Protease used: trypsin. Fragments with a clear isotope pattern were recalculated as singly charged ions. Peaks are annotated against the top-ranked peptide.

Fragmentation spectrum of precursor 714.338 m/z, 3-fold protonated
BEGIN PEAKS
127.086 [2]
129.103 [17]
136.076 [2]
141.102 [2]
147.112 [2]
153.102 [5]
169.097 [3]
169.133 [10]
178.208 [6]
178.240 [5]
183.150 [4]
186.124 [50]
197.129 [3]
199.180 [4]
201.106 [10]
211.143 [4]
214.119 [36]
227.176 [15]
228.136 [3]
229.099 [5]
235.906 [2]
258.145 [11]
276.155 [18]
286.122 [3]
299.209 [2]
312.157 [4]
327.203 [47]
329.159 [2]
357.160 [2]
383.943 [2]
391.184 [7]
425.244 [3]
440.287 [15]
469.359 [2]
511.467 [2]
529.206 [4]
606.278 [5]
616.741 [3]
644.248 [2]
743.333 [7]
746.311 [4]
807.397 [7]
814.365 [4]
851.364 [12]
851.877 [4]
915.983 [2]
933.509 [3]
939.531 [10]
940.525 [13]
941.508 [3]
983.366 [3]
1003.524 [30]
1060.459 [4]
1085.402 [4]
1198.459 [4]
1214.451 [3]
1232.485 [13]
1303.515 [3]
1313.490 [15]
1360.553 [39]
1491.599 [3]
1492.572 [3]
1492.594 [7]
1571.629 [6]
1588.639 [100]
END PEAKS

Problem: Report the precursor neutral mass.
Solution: 2139.992 Da, where the mass equals 3 times (m/z − 1.00728).

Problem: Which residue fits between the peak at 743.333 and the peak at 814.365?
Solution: The gap amounts to 71.032; the matching residue is alanine (A) at residue mass 71.037.

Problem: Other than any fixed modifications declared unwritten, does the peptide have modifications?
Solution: Yes - deamidation on N18.

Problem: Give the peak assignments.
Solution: 147.112 (y1 +K) | 276.155 (y2 +E) | 391.184 (y3 +N(deam)) | 606.278 (y5 +SQ) | 743.333 (y6 +H) | 814.365 (y7 +A) | 1232.485 (y11) | 616.741 (y11 2+) | 1303.515 (y12 +A) | 1360.553 (y13 +G) | 1491.599 (y14 +M) | 1588.639 (y15 +P) | 851.364 (y16 2+ +L) | 214.119 (b2 +NV) | 327.203 (b3 +L) | 440.287 (b4 +L) | 129.103 (y1-H2O) | 258.145 (y2-H2O) | 1571.629 (y15-NH3) | 186.124 (a2) | 299.209 (a3) | 183.150 (internal-LP-CO) | 199.180 (internal-LL-CO) | 201.106 (internal-PM-CO) | 211.143 (internal-LP) | 227.176 (internal-LL) | 229.099 (internal-PM) | 286.122 (internal-PMG) | 357.160 (internal-PMGA) | 529.206 (internal-PMGAGD)

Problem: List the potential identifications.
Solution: NVLLLPMGAGDDMAHSQN(deam)EK - very high